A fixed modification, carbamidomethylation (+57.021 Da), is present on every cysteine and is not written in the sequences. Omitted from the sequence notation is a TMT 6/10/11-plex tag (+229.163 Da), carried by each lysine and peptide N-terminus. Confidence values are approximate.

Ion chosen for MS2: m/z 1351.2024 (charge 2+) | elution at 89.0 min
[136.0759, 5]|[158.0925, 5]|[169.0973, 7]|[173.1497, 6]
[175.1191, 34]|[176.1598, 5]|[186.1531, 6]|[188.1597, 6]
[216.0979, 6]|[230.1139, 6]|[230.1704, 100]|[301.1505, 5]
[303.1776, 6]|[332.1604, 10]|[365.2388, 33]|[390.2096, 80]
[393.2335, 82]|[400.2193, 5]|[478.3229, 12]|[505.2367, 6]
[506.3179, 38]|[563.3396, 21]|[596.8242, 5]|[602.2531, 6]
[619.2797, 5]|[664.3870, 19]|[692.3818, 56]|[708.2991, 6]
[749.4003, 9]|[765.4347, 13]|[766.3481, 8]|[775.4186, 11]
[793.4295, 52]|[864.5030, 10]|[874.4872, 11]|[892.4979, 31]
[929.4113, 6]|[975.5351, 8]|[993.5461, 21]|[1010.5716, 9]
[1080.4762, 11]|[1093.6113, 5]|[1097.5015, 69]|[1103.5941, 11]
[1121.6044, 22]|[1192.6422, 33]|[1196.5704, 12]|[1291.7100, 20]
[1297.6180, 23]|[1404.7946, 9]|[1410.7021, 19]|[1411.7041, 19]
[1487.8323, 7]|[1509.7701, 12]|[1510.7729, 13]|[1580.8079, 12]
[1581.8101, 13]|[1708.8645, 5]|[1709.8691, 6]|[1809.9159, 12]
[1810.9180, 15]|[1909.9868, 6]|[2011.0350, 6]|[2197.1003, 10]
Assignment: YLGETVTQAVITVPAYFNDSQR
How sure: very high, 99%
Intensity explained: 94%; Bonds covered: 20 of 21; Observed mass: 2700.390 Da; Stretches of unproven order: P14-A15
Peak annotations:
imm. Y: 136.08
y1-NH3: 158.09
internal-PA: 169.10
y1: 175.12
internal-SQ: 216.10
internal-TQ: 230.11
whole tag: 230.17
internal-TQA: 301.15
y2: 303.18
internal-PAY: 332.16
a1: 365.24
y3: 390.21
b1: 393.23
internal-VTQA: 400.22
a2: 478.32
y4: 505.24
b2: 506.32
b3: 563.34
y5-NH3: 602.25
y5: 619.28
a4: 664.39
b4: 692.38
internal-PAYFND: 708.30
a5: 765.43
y6: 766.35
b5-H2O: 775.42
b5: 793.43
a6: 864.50
b6-H2O: 874.49
b6: 892.50
y7: 929.41
b7-H2O: 975.54
b7: 993.55
y9-NH3: 1080.48
a8: 1093.61
y9: 1097.50
b8-H2O: 1103.59
b8: 1121.60
b9: 1192.64
y10: 1196.57
b10: 1291.71
y11: 1297.62
b11: 1404.79
y12: 1410.70
y12 isotope: 1411.70
b12-H2O: 1487.83
y13: 1509.77
y13 isotope: 1510.77
y14: 1580.81
y14 isotope: 1581.81
y15: 1708.86
y15 isotope: 1709.87
y16: 1809.92
y16 isotope: 1810.92

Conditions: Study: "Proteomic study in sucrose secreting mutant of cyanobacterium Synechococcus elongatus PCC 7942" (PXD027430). Species sampled: Synechococcus elongatus PCC 7942 = FACHB-805. Recorded for this sample: strain: PCC 7942. Proteolysis: trypsin. Data were collected on Q Exactive HF.